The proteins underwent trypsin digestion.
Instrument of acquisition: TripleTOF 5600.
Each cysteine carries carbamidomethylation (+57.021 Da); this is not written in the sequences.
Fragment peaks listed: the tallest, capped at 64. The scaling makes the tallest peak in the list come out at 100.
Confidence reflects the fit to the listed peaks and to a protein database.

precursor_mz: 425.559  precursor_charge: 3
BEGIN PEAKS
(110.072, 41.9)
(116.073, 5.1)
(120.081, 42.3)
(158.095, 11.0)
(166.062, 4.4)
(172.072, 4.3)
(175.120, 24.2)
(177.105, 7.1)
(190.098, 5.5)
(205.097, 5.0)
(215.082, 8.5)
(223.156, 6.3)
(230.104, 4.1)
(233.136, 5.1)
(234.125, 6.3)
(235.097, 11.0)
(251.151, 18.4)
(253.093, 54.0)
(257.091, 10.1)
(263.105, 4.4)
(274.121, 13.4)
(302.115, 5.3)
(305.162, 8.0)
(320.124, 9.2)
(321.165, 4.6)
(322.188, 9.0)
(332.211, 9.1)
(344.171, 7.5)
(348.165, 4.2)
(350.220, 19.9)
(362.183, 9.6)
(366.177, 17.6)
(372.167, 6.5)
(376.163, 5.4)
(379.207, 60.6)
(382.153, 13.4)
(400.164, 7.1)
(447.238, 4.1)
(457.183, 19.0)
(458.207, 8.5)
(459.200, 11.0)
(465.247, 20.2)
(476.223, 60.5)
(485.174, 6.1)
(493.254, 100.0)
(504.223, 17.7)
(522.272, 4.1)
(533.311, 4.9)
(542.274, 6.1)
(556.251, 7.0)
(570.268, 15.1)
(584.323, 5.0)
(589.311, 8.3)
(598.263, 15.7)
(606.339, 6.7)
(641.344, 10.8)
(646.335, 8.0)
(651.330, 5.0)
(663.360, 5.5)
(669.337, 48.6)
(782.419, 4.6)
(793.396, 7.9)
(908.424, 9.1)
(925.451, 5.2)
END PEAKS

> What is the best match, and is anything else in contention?
1. VLHDFGLNGFR (confidence 0.99)

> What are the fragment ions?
{"y4": 493.254, "y3": 379.207, "y4-NH3": 476.223, "HD internal": 253.093, "b6": 669.337, "Imm-F": 120.081, "Imm-H": 110.072, "y1": 175.120, "b4": 465.247, "b3": 350.220, "HDFG internal": 457.183, "LH internal": 251.151, "LHD internal": 366.177, "y1-NH3": 158.095, "a6": 641.344, "y3-NH3": 362.183, "DFG internal": 320.124, "b3-H2O": 332.211, "y8-NH3": 908.424, "y2": 322.188, "y5-NH3": 589.311, "y6-NH3": 646.335, "y2-NH3": 305.162, "y7-NH3": 793.396, "HDF internal": 400.164, "y5": 606.339, "LH-CO internal": 223.156, "b10-NH3^2+": 542.274, "y6": 663.360, "y8": 925.451, "b6-H2O": 651.330, "FG internal": 205.097, "b7": 782.419, "DF internal": 263.105, "NG internal": 172.072, "b4-H2O": 447.238}